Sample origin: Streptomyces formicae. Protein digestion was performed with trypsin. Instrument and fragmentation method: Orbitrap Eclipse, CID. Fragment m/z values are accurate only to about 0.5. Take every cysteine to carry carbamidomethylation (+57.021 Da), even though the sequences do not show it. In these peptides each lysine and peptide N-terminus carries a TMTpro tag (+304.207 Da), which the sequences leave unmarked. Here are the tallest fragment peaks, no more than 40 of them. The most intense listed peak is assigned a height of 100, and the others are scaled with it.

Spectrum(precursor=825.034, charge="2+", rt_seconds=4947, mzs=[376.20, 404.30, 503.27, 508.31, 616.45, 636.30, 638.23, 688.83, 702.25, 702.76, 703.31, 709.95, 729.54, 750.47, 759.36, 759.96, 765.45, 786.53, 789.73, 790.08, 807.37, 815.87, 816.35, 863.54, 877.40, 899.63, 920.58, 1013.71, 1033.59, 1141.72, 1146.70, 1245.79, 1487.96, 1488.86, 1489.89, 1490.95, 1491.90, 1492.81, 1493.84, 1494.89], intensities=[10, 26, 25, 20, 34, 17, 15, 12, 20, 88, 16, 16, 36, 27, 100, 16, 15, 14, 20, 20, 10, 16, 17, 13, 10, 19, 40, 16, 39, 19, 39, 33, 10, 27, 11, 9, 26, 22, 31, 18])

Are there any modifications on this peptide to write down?
No.

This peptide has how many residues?
The peptide has 11 residues.

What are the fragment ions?
a1 or y5++ 376.20, b1 404.30, b2 503.27, y2 508.31, b3 616.45, y4 636.30, b4 729.54, y5 750.47, b5 786.53, precursor-H2O++ 816.35, y6 863.54, b6 899.63, y7 920.58, b7 1013.71, y8 1033.59, b9 1141.72, y9 1146.70, y10 1245.79

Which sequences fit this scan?
* VVILGLNGAGK, probability 0.99

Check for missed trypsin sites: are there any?
None were missed.

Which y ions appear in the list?
y2, y4, y5, y6, y7, y8, y9 and y10.

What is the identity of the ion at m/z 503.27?
At m/z 503.27: b2, corresponding to the first 2 residues (VV), charge 1+.

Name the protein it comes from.
ABC transporter ATP-binding protein (KY5_1757c, A0A291Q5L1), residues 354 to 364; the same sequence is also encoded elsewhere (other genes: 1).